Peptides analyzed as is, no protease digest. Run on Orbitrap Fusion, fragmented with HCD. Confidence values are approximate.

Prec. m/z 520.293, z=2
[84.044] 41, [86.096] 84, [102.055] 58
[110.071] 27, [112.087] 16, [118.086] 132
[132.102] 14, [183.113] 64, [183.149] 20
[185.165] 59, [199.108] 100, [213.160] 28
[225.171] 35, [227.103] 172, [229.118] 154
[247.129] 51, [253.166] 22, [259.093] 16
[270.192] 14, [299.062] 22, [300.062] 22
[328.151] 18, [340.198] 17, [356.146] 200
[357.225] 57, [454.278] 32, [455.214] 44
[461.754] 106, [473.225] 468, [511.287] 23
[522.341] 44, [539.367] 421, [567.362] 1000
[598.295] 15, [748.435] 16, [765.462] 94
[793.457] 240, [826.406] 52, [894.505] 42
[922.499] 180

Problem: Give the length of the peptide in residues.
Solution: Residue count: 9.

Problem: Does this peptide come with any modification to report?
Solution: No.

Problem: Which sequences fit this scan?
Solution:
  RLSPIPEEV | very strong

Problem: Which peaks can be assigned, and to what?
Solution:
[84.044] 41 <immonium E-H2O>, [86.096] 84 <immonium L/I>, [102.055] 58 <immonium E>
[110.071] 27 <?>, [112.087] 16 <immonium R-NH3>, [118.086] 132 <y1>
[132.102] 14 <?>, [183.113] 64 <?>, [183.149] 20 <?>
[185.165] 59 <?>, [199.108] 100 <internal PE-CO>, [213.160] 28 <?>
[225.171] 35 <?>, [227.103] 172 <internal PE>, [229.118] 154 <y2-H2O>
[247.129] 51 <y2>, [253.166] 22 <b2-NH3>, [259.093] 16 <internal EE>
[270.192] 14 <b2>, [299.062] 22 <?>, [300.062] 22 <?>
[328.151] 18 <?>, [340.198] 17 <b3-NH3>, [356.146] 200 <internal PEE>
[357.225] 57 <b3>, [454.278] 32 <b4>, [455.214] 44 <y4-H2O>
[461.754] 106 <b8++>, [473.225] 468 <y4>, [511.287] 23 <p-H2O++>
[522.341] 44 <?>, [539.367] 421 <a5>, [567.362] 1000 <b5>
[598.295] 15 <?>, [748.435] 16 <?>, [765.462] 94 <a7>
[793.457] 240 <b7>, [826.406] 52 <?>, [894.505] 42 <a8>
[922.499] 180 <b8>

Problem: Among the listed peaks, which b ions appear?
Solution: b2, b3, b4, b5, b7 and b8.

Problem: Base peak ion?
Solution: What appears at m/z 567.362 is b5, namely the first 5 residues (RLSPI), charge 1+.

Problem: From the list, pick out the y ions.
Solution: y1, y2 and y4.